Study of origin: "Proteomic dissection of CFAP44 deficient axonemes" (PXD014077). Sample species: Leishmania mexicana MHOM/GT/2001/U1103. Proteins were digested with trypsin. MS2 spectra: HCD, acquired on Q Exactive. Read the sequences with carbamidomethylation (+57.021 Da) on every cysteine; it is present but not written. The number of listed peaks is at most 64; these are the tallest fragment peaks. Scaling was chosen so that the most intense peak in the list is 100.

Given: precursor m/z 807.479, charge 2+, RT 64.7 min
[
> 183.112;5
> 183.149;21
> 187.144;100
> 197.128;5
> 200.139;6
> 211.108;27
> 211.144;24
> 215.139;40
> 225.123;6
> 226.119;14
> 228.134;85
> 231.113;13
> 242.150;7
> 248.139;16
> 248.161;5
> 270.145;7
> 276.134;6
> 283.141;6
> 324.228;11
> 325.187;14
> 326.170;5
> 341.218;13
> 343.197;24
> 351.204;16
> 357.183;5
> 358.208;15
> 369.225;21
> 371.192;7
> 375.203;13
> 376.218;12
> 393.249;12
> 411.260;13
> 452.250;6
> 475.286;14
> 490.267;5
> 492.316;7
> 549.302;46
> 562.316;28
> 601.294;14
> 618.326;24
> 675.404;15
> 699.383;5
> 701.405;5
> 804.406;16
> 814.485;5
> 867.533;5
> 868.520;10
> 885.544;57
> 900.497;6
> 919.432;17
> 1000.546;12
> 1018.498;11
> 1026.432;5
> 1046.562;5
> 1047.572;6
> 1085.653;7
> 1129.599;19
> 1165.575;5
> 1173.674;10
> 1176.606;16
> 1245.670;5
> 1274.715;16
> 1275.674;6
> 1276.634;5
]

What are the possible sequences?
1. VQLTSSLPLLSVQTK, probability 99%

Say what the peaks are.
248.16 (y(2) +TK), 376.22 (y(3) +Q), 475.29 (y(4) +V), 562.32 (y(5) +S), 675.40 (y(6) +L), 885.54 (y(8) +PL), 1085.65 (y(10) +SL), 228.13 (b(2) +VQ), 341.22 (b(3) +L), 358.21 (y(3)-H2O), 867.53 (y(8)-H2O), 868.52 (y(8)-NH3), 211.11 (b(2)-NH3), 200.14 (a(2)), 324.23 (int. LPL), 325.19 (int. QLT-H2O), 343.20 (int. QLT), 411.26 (int. SLPL)

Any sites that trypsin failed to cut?
Zero.